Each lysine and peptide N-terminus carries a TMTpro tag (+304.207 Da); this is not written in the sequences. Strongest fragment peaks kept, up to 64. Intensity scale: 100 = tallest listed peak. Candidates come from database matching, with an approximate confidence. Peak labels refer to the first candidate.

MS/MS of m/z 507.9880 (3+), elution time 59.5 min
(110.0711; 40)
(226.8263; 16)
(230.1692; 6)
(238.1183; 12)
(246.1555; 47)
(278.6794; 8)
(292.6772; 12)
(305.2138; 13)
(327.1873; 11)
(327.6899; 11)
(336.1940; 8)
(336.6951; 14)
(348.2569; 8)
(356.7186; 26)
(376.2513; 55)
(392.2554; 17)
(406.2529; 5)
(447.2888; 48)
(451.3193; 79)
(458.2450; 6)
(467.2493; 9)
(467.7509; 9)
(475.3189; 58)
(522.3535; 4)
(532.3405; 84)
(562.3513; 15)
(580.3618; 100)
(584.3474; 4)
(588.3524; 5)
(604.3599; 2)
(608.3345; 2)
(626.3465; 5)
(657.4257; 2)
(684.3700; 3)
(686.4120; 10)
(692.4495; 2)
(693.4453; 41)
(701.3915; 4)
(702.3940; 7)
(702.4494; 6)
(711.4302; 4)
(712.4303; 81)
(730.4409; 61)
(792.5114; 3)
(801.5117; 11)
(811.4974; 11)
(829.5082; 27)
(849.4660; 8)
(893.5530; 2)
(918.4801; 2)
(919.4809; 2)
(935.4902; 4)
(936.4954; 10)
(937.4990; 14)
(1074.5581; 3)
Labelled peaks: 451.32 [y1 +K] | 580.36 [y2 +E] | 693.45 [y3 +I] | 792.51 [y4 +V] | 893.55 [y5 +T] | 447.29 [y5++] | 376.25 [b1 +A] | 475.32 [b2 +V] | 532.34 [b3 +G] | 730.44 [b5 +PT] | 829.51 [b6 +V] | 562.35 [y2-H2O] | 712.43 [b5-H2O] | 811.50 [b6-H2O] | 348.26 [a1] | 702.45 [a5] | 801.51 [a6] | 305.21 [tag ion]
Best hit: AVGPTVIEK
Match probability: 0.99
Calculated monoisotopic mass: 1520.9423 Da; Share of listed intensity explained: 67%; Bonds covered: 8 of 8; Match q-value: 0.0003; Source protein: Transcriptional regulator (dctD, Q6MJ90); Position in protein: 63-71; Measured neutral mass: 1520.942 Da; Residues whose order the peaks leave open: none

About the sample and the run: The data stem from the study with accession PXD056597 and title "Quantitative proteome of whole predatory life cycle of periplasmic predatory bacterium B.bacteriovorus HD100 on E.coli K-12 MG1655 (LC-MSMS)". The specimen is from Bdellovibrio bacteriovorus HD100. Sample conditions: strain: HD100 and K-12 MG1655; material: cell pellet; genotype: wild type; medium: Ca/HEPES buffer. Proteolysis was carried out with trypsin. Acquisition instrument: Orbitrap Fusion Lumos.